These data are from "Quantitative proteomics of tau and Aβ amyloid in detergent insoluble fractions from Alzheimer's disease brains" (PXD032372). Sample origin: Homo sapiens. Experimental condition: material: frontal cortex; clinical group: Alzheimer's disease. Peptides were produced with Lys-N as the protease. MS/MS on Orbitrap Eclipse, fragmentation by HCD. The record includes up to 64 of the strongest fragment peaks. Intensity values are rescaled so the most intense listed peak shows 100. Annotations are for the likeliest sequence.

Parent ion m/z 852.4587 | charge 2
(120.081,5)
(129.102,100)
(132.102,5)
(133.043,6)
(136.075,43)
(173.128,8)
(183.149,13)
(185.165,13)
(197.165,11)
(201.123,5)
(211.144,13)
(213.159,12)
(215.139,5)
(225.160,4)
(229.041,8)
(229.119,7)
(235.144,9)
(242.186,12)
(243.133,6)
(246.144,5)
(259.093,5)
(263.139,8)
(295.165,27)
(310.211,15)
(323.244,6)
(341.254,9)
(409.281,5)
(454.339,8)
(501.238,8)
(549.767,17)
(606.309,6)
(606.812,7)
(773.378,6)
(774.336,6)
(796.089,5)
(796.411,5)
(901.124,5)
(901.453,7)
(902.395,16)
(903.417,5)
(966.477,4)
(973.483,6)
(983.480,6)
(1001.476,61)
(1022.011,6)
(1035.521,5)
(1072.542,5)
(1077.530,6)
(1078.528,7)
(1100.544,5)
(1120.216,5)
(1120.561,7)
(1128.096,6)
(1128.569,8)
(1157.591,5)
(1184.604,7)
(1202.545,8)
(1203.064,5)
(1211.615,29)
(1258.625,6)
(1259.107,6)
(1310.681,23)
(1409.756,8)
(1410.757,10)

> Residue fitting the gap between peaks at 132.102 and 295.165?
Peak-to-peak difference 163.063; matches tyrosine (Y), residue mass 163.063.

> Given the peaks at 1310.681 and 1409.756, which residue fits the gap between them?
The gap is 99.075, which matches valine (V), residue mass 99.068.

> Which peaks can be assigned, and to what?
  132.102 y1
  136.075 imm(Y)
  211.144 b2-NH3
  295.165 y2
  310.211 internal VPL
  409.281 internal VPLV
  501.238 b9²⁺
  549.767 b10²⁺
  606.309 b11²⁺
  606.812 b11²⁺ M+1
  973.483 a9
  1001.476 b9
  1211.615 b11
  1310.681 b12
  1409.756 b13
  1410.757 b13 M+1

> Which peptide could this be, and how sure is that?
* KVASEEEEVPLVVYL [very high, 99%]

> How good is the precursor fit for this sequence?
From the calculated m/z, 852.4587, an error of 0.0 ppm follows.

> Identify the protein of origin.
Synaptopodin (SYNPO, Q8N3V7), residues 260 to 274.

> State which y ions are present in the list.
y1 and y2.

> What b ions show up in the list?
b9, b10, b11, b12 and b13.